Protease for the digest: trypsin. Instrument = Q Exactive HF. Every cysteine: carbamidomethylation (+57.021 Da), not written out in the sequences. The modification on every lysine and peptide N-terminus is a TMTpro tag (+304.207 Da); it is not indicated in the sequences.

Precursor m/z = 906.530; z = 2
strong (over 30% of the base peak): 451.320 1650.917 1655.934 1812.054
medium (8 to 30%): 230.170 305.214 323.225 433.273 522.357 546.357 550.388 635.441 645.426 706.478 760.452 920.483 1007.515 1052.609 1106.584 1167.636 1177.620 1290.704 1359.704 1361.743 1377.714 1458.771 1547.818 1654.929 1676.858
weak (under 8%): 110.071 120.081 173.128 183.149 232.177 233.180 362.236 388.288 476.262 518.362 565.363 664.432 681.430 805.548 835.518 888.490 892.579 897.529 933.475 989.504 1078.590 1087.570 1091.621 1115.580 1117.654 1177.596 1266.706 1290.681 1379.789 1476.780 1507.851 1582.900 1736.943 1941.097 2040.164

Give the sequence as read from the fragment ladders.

Taking the precursor at m/z 906.530 with its charge of 2+, we get a neutral mass of 1811.045 Da.

y ladder (C-terminus first), start = water + proton (19.018):
y1 451.320: +432.302 = K(+304.21)
y2 522.357: +71.037 = A
y3 635.441: +113.084 = L/I
y4 706.478: +71.037 = A
y5 805.548: +99.070 = V
y6 892.579: +87.031 = S
y7 1052.609: +160.030 = C(+57.02)
y8 1167.636: +115.027 = D
y9 1266.706: +99.070 = V
y10 1379.789: +113.083 = L/I
Remaining mass between the last y ion and MH+: 432.26 = a gap that fits Q, or A + G, after taking off the terminal +304.21 (order open)

b series from the N-terminal end, starting value H+ (1.007):
b1 362.236: +361.229 = G with the terminal +304.21
b2 433.273: +71.037 = A
b3 546.357: +113.084 = L/I
b4 645.426: +99.069 = V
b5 760.452: +115.026 = D
b6 920.483: +160.031 = C(+57.02)
b7 1007.515: +87.032 = S
b8 1106.584: +99.069 = V
b9 1177.620: +71.036 = A
b10 1290.704: +113.084 = L/I
b11 1361.743: +71.039 = A
Last b ion to whole peptide (MH+, less water): 432.30 = K(+304.21)

Peptide matched to the spectrum: GALVDCSVALAK, computed mass 1811.047 Da. Telling L from I takes more than these masses.

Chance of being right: 99%
Peak labels:
m/z 305.214: whole tag
m/z 362.236: b1
m/z 433.273: b2
m/z 451.320: y1
m/z 518.362: a3
m/z 522.357: y2
m/z 546.357: b3
m/z 635.441: y3
m/z 645.426: b4
m/z 706.478: y4
m/z 760.452: b5
m/z 805.548: y5
m/z 892.579: y6
m/z 897.529: parent-H2O²⁺
m/z 920.483: b6
m/z 989.504: b7-H2O
m/z 1007.515: b7
m/z 1052.609: y7
m/z 1078.590: a8
m/z 1106.584: b8
m/z 1167.636: y8
m/z 1177.620: b9
m/z 1266.706: y9
m/z 1290.704: b10
m/z 1361.743: b11
m/z 1379.789: y10
m/z 1812.054: parent